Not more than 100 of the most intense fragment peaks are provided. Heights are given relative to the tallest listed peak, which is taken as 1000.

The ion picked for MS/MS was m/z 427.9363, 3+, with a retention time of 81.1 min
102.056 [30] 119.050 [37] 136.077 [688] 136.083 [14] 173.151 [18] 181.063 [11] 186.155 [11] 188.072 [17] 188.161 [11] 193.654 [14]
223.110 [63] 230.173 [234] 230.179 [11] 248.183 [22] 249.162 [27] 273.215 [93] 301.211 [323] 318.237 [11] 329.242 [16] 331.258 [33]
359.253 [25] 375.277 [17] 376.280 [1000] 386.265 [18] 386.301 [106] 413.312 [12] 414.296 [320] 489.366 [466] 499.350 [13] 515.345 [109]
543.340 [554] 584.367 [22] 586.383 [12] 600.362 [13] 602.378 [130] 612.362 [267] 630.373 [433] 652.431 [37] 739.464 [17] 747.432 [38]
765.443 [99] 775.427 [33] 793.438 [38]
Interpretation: [TMT6plex]-AIESYIK[TMT6plex] (99%)
Mods: a TMT 6/10/11-plex tag on the N-terminus and a TMT 6/10/11-plex tag on K7
Mass error: +9.7 ppm
Cleavages seen: 6 of 6
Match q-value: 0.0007
From protein: Urocanate reductase (Dhaf_4309, B8FUP4)
Observed mass: 1280.787 Da
Residues whose order the peaks leave open: none
Fragment annotation: 376.280 = y1 | 136.077 = Imm-Y | 543.340 = b3 | 489.366 = y2 | 630.373 = b4 | 301.211 = b1 | 414.296 = b2 | 612.362 = b4-H2O | 230.173 = tag ion | 602.378 = a4 | 515.345 = a3 | 386.301 = a2 | 765.443 = a5 | 273.215 = a1 | 793.438 = b5 | 652.431 = y3 | 775.427 = b5-H2O | 102.056 = Imm-E | 359.253 = y1-NH3 | 739.464 = y4

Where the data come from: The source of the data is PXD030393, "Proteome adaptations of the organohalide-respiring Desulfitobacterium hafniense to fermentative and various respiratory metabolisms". Species of origin: Desulfitobacterium hafniense DCB-2. Sample details: strain: DCB-2; material: cells; extract: OFF-Gel peptide fraction; fraction: 07. Cleavage enzyme: trypsin. The instrument was Orbitrap Fusion Lumos, and the fragmentation method was HCD.